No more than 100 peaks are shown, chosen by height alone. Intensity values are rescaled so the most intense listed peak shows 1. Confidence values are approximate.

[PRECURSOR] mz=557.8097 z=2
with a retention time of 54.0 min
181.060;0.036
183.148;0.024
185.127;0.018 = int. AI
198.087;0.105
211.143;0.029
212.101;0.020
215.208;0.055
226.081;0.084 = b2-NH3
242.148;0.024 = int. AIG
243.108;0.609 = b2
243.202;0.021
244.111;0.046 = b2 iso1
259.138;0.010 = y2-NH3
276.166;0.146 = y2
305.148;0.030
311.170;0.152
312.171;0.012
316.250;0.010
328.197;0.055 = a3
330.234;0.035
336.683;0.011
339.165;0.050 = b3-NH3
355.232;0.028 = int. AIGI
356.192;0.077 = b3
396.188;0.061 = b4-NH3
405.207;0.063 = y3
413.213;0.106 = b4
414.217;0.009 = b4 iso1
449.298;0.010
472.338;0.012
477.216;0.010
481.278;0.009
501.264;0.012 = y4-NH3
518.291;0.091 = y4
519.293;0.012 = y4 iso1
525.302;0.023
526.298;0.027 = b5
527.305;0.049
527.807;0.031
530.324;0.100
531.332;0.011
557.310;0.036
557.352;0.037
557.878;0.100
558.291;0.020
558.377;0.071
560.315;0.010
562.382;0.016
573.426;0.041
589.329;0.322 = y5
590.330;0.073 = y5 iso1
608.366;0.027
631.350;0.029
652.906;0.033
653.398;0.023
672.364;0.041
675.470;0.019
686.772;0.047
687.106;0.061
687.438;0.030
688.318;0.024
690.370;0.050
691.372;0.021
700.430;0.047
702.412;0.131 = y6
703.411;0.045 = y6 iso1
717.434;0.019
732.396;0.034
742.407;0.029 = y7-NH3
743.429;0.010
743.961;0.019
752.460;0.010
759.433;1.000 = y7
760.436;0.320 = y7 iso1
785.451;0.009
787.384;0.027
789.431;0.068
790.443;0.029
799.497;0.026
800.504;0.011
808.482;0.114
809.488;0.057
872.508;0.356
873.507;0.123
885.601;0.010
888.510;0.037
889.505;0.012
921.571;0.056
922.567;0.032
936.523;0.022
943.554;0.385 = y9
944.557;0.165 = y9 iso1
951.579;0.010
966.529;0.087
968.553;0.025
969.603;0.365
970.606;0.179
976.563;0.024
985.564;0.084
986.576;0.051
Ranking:
1. [+43.0058]-QAIGIALETR	very strong, 99%
Mods: carbamylation on the N-terminus | Elemental formula: C47H83N15O16 | Theoretical neutral mass: 1113.6142 Da | Taxon: Homo sapiens | Precursor neutral mass: 1113.605 Da

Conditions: The sample was taken from Homo sapiens. Experimental condition: strain: BT-474; material: cultured breast cancer cells; extract: full proteome, hydrophilic strong anion exchange fractionation; fraction: 4. Digestion: trypsin. Fragmentation = HCD.